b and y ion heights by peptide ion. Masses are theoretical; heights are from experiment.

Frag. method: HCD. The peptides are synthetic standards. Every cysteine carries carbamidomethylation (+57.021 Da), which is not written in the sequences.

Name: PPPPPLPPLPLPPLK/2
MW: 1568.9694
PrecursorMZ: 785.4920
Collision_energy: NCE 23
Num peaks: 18
147.113 1 y1
195.113 4 b2
260.197 1 y2
292.166 1 b3
357.250 2 y3
389.218 1 b4
454.302 7 y4
486.318 1 y9++
567.386 1 y5
591.386 5 y11++
639.913 9 y12++
688.439 100 y13++
736.966 25 y14++
971.629 1 y9
1116.682 3 b11
1181.766 2 y11
1278.818 2 y12
1375.871 4 y13

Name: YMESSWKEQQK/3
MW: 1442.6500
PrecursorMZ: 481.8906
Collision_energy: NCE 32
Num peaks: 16
147.113 26 y1
275.171 15 y2
295.111 16 b2
330.687 8 y5++
403.230 12 y3
423.727 17 y6++
467.243 32 y7++
510.759 79 y8++
532.273 53 y4
575.280 84 y9++
640.801 100 y10++
660.367 62 y5
846.447 30 y6
933.479 30 y7
1020.511 40 y8
1149.553 12 y9

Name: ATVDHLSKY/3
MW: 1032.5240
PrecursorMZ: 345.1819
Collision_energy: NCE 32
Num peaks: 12
173.092 22 b2
182.081 100 y1
199.108 3 y3++
310.176 36 y2
324.179 40 y5++
381.693 31 y6++
397.208 37 y3
431.227 16 y7++
481.751 4 y8++
510.292 33 y4
647.351 22 y5
762.378 28 y6

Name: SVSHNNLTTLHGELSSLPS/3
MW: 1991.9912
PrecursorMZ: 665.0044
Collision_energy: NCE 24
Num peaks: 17
106.050 1 y1
203.103 100 y2
274.140 1 b3
316.187 2 y3
411.199 1 b4
525.242 1 b5
602.807 1 b11++
631.318 1 b12++
695.839 4 b13++
752.369 8 b7
752.381 8 b14++
795.897 7 b15++
839.413 22 b16++
853.416 1 b8
895.955 37 b17++
1067.548 1 b10
1204.607 1 b11

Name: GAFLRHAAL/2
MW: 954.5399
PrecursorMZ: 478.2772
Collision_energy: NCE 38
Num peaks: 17
129.066 31 b2
132.102 57 y1
203.139 37 y2
276.134 36 b3
341.693 86 b6++
377.211 36 b7++
389.218 8 b4
411.235 18 y4
412.730 6 b8++
414.248 16 y7++
545.319 100 b5
567.336 68 y5
680.420 77 y6
682.378 95 b6
753.415 19 b7
824.453 9 b8
827.489 65 y7

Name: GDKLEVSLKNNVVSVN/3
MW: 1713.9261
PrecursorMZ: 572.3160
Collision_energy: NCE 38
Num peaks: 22
133.061 100 y1
173.056 2 b2
232.129 14 y2
301.151 7 b3
319.161 3 y3
414.235 20 b4
418.230 1 y4
485.782 1 b9++
537.301 1 y10++
542.803 3 b10++
543.277 19 b5
599.825 24 b11++
642.346 19 b6
649.359 6 b12++
698.893 1 b13++
729.378 5 b7
742.409 1 b14++
842.462 7 b8
970.557 2 b9
1084.600 1 b10
1198.643 1 b11
1297.711 1 b12

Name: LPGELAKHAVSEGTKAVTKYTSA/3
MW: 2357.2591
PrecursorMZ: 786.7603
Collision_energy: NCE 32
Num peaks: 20
177.087 72 y2
211.144 52 b2
278.135 50 y3
397.208 100 b4
484.774 41 y9++
508.798 56 b10++
563.809 70 y11++
671.846 46 y13++
721.380 44 y14++
759.917 64 b15++
769.409 64 y7
795.436 57 b16++
825.428 94 y16++
840.446 85 y8
889.476 46 y17++
924.994 80 y18++
981.536 64 y19++
1074.568 90 y21++
1232.663 45 b12
1342.685 44 y13

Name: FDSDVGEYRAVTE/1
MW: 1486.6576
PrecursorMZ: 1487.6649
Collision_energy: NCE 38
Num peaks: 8
249.108 13 y2
263.103 35 b2
350.135 25 b3
465.162 56 b4
575.315 12 y5
738.378 62 y6
1023.511 100 y9
1225.570 38 y11

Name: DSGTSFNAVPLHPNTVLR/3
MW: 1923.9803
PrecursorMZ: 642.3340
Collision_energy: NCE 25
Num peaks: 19
175.119 4 y1
203.066 9 b2
260.088 4 b3
350.211 3 y6++
361.135 16 b4
418.741 14 y7++
448.167 4 b5
523.809 100 y9++
573.343 35 y10++
608.862 31 y11++
665.883 85 y12++
699.415 31 y6
739.417 80 y13++
782.933 72 y14++
833.457 12 y15++
836.474 4 y7
861.968 17 y16++
879.384 4 b9
1046.611 49 y9

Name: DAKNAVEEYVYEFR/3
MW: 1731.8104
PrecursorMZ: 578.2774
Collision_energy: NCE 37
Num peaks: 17
175.119 80 y1
187.071 7 b2
226.119 4 y3++
300.161 6 b6++
322.187 29 y2
429.204 8 b8++
429.209 8 b4
451.230 25 y3
500.246 19 b5
599.315 15 b6
614.293 100 y4
713.362 40 y5
728.357 7 b7
857.400 15 b8
876.425 21 y6
1005.468 6 y7
1020.463 4 b9

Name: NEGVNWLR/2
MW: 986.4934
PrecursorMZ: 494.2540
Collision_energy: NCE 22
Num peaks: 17
175.119 8 y1
244.093 51 b2
288.203 9 y2
294.666 1 y4++
301.114 15 b3
344.200 1 y5++
372.711 1 y6++
400.183 10 b4
437.233 5 y7++
474.282 9 y3
514.226 2 b5
588.325 40 y4
687.394 10 y5
700.305 1 b6
744.415 100 y6
813.389 1 b7
873.458 3 y7

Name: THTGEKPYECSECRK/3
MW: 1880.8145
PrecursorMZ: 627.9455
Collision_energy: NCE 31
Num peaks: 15
239.114 67 b2
340.162 9 b3
340.163 9 y5++
457.722 5 b8++
463.245 5 y3
592.287 4 y4
614.758 18 y9++
678.805 5 y10++
679.319 15 y5
771.837 24 y12++
822.361 100 y13++
839.350 9 y6
968.392 4 y7
1131.456 4 y8
1228.509 21 y9